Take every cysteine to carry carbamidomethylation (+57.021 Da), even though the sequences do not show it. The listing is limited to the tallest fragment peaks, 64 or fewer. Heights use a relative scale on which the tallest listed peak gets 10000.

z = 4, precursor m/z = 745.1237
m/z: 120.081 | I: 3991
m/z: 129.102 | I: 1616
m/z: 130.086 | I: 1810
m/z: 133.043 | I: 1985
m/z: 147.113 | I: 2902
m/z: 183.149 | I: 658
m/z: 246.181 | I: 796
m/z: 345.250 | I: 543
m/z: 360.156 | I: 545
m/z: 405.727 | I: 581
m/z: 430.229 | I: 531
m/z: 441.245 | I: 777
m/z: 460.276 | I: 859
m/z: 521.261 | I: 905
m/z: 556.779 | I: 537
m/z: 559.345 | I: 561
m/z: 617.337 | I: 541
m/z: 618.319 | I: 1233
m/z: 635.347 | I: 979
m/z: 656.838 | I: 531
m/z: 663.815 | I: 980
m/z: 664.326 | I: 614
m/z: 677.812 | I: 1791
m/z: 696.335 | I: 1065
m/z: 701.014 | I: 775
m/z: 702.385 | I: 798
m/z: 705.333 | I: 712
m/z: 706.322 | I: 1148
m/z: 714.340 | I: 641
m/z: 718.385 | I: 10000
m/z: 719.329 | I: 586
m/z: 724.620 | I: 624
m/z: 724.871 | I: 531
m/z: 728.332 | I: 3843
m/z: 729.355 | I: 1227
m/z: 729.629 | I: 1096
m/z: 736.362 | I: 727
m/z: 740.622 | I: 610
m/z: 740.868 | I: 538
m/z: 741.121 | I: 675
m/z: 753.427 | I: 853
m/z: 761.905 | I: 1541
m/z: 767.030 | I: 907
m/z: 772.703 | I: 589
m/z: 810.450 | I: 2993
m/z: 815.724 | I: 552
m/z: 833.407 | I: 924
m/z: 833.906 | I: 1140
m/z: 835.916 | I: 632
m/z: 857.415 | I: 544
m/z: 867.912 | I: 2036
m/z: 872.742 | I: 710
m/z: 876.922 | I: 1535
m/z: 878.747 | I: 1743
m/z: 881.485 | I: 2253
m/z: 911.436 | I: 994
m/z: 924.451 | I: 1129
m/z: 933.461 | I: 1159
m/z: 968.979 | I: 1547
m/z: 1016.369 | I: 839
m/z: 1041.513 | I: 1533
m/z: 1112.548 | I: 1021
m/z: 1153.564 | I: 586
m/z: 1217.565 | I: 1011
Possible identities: {"GADVNRM(+15.99)TALGDHTPLSLACAGGHVDVVK": "99%"}
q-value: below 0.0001; Source protein: Ankyrin repeat domain-containing protein 17 isoform X1 (LOC113496677, A0A7E5VUF2); Position in protein: 615-643; Measured neutral mass: 2976.466 Da; Order not shown by the fragments: G1-D12, P15-L16, G23-H24
Matched peaks:
mz,ion
147.113,y1
246.181,y2
345.250,y3
460.276,y4
559.345,y5
753.427,y7
810.450,y8
405.727,y8^2+
881.485,y9
441.245,y9^2+
1041.513,y10
521.261,y10^2+
1112.548,y11
556.779,y11^2+
656.838,y13^2+
761.905,y15^2+
1217.565,b12
677.812,b13^2+
728.332,b14^2+
833.407,b16^2+
876.922,b17^2+
933.461,b18^2+
968.979,b19^2+
911.436,b27^3+
129.102,y1-18
130.086,y1-17
1153.564,b12-64
719.329,b14-18^2+
867.912,b17-18^2+
924.451,b18-18^2+
740.622,parent-18^4+
740.868,parent-17^4+
133.043,Imm-C(cam)
741.121,parent-17^4+ iso1
833.906,b16^2+ iso1

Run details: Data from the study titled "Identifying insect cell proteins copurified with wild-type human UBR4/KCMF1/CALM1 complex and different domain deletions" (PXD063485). In terms of species, the sample is from Trichoplusia ni. Experimental condition: strain: High Five cells; material: purified recombinant human UBR4/KCMF1/CALM1 complex with copurified insect proteins; extract: HisTrap affinity and size-exclusion purification. Proteins were subjected to digestion with trypsin. Which instrument and fragmentation? Orbitrap Exploris 480 and HCD.